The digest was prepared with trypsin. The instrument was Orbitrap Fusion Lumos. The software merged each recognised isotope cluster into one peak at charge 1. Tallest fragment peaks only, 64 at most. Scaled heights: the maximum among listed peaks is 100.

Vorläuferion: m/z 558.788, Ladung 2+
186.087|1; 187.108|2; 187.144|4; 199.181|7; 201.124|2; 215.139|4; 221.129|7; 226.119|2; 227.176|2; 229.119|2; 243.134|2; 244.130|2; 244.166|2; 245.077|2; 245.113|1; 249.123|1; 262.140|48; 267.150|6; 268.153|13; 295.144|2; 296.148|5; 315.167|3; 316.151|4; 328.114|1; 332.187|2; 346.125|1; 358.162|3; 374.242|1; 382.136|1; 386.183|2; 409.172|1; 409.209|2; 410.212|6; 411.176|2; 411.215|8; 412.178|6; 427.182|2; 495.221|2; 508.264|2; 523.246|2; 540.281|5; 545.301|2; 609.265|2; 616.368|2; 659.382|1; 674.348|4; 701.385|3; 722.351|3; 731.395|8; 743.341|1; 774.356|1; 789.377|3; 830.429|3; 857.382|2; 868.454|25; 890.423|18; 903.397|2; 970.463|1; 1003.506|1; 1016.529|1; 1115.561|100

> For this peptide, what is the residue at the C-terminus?
Lysine (K)

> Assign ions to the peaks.
mz,ion
374.242,y3+ +NLK
244.166,y4++ +L
616.368,y5+ +E
731.395,y6+ +D
868.454,y7+ +H
508.264,y8++ +F
249.123,b2+ +TF
386.183,b3+ +H
743.341,b6+ +DEL
857.382,b7+ +N
970.463,b8+ +L
221.129,a2+

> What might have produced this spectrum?
TFHDELNLK
Confidence: firm

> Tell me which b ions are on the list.
b2, b3, b6, b7 and b8.

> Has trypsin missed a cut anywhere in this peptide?
Missed cleavages: none.

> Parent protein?
Nucleoporin NUP188 (NUP188, P52593), residues 1121 to 1129.